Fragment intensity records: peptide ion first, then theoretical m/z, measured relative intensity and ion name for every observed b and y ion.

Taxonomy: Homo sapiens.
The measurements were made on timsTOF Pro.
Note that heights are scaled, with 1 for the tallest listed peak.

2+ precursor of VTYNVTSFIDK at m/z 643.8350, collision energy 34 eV
1086.547;1.00 y9
609.324;0.93 y5
809.440;0.87 y7
710.372;0.79 y6
1187.594;0.70 y10
923.483;0.46 y8

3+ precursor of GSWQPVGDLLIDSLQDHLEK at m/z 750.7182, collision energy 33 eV
847.952;1.00 y15++
896.478;0.62 y16++
969.500;0.53 y8
769.907;0.48 y13++
459.199;0.41 b4
960.507;0.41 y17++
940.452;0.38 b9
1197.611;0.32 y10
1423.779;0.22 y12
712.341;0.19 b7
1310.695;0.05 y11

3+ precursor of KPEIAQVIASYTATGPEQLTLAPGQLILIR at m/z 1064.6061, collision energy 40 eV
1142.115;1.00 b22++
909.588;0.77 y8
980.625;0.76 y9
1106.597;0.73 b21++
1093.709;0.58 y10
878.959;0.54 b17++
718.453;0.52 y13++
860.012;0.48 y16++
831.501;0.47 y15++
1339.724;0.47 b26++
737.401;0.43 b14++
879.530;0.42 b8
401.287;0.41 y3
1372.747;0.41 b13
766.446;0.41 b7
999.531;0.40 b19++
950.567;0.39 b9
1283.182;0.39 b25++
755.514;0.38 y6
539.319;0.36 b5
1396.266;0.35 b27++
1473.795;0.34 b14
942.989;0.34 b18++
812.535;0.32 y7
1452.808;0.32 b28++
1194.757;0.27 y11
1530.816;0.26 b15
996.578;0.23 y19++
1200.662;0.23 b11
514.371;0.21 y4
1190.642;0.20 b23++
1050.055;0.19 b20++
765.912;0.18 b15++
1307.841;0.10 y12
455.298;0.10 y8++
1301.710;0.10 b12
1037.599;0.09 b10
1509.350;0.04 b29++

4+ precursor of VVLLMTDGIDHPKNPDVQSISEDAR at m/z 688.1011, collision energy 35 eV
577.258;1.00 y5
246.156;0.69 y2
777.374;0.64 y7
199.144;0.60 b2
829.449;0.58 b8
778.389;0.56 y14++
608.794;0.56 y11++
846.919;0.54 y15++
905.432;0.53 y8
690.342;0.52 y6
665.815;0.48 y12++
490.226;0.45 y4
1046.998;0.44 y19++
361.183;0.40 y3
960.974;0.39 y17++
1097.522;0.37 y20++
1119.528;0.35 y10
1163.042;0.34 y21++
1330.623;0.24 y12
1004.501;0.17 y9
1216.580;0.12 y11
904.432;0.04 y16++
1219.584;0.04 y22++

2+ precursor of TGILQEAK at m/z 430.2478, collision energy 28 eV
347.193;1.00 y3
385.245;0.92 b4
588.335;0.92 y5
758.441;0.52 y7
475.251;0.49 y4
701.419;0.41 y6

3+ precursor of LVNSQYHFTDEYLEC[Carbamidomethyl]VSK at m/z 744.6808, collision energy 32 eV
1010.441;1.00 y16++
1059.975;0.87 y17++
764.343;0.85 y12++
622.286;0.76 y5
542.293;0.75 b5
421.711;0.73 b7++
493.244;0.72 y4
735.371;0.72 y6
909.904;0.72 y14++
1027.476;0.67 y8
1090.532;0.64 b9
622.279;0.63 y10++
1205.559;0.55 b10
667.804;0.54 b11++
1243.551;0.53 y10
1334.601;0.52 b11
1390.620;0.52 y11
953.420;0.49 y15++
842.416;0.45 b7
414.235;0.42 b4
898.434;0.40 y7
989.484;0.32 b8
213.160;0.08 b2

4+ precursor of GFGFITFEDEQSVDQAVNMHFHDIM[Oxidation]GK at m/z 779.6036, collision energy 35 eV
708.332;1.00 y12++
409.187;0.89 b4
672.813;0.83 y11++
579.281;0.69 y5
922.925;0.67 y16++
772.361;0.66 y13++
1014.457;0.65 b9
623.319;0.62 b6
829.874;0.62 y14++
1173.510;0.60 y20++
879.409;0.60 y15++
899.430;0.57 b8
351.170;0.51 y3
623.279;0.50 y10++
262.119;0.46 b3
522.271;0.44 b5
464.254;0.41 y4
863.408;0.40 y7
1358.590;0.30 b12
770.387;0.25 b7
716.340;0.24 y6
566.257;0.15 y9++
1143.499;0.06 b10

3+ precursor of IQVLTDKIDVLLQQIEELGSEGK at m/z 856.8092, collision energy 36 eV
676.413;1.00 b12++
295.661;0.99 y6++
665.846;0.85 y12++
619.871;0.77 b11++
848.400;0.72 y8
420.209;0.69 y4
719.357;0.69 y7
477.230;0.69 y5
861.014;0.68 b15++
722.388;0.65 y13++
740.443;0.63 b13++
590.314;0.62 y6
1114.605;0.60 y20++
1089.542;0.58 y10
563.329;0.53 b10++
1164.139;0.51 y21++
1351.820;0.50 b12
804.472;0.47 b14++
1330.685;0.46 y12
1443.769;0.45 y13
798.472;0.43 b7
1026.583;0.42 b9
670.377;0.39 b6
925.535;0.38 b16++
1217.601;0.35 y11
961.484;0.32 y9
1125.651;0.31 b10
1238.735;0.22 b11

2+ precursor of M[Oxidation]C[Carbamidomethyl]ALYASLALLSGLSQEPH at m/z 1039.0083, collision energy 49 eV
379.110;1.00 b3
597.263;0.99 y5
997.448;0.96 b9
1351.722;0.93 y13
308.073;0.92 b2
492.194;0.89 b4
854.400;0.87 y8
1151.605;0.76 y11
1110.532;0.70 b10
1080.568;0.59 y10
1585.822;0.59 y15
813.327;0.58 b7
1223.616;0.49 b11
1422.759;0.48 y14
1310.648;0.45 b12
967.484;0.44 y9
926.411;0.39 b8
655.258;0.34 b5
767.368;0.34 y7

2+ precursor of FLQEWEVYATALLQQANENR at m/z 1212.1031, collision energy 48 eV
859.402;1.00 y7
603.284;0.66 y5
704.340;0.64 b5
932.451;0.64 b7
532.247;0.59 y4
972.486;0.57 y8
1451.721;0.55 b12
731.343;0.53 y6
1328.692;0.49 y12
1564.805;0.47 b13
1166.552;0.46 b9
1491.755;0.45 y13
1085.570;0.33 y9
833.383;0.26 b6
1257.655;0.06 y11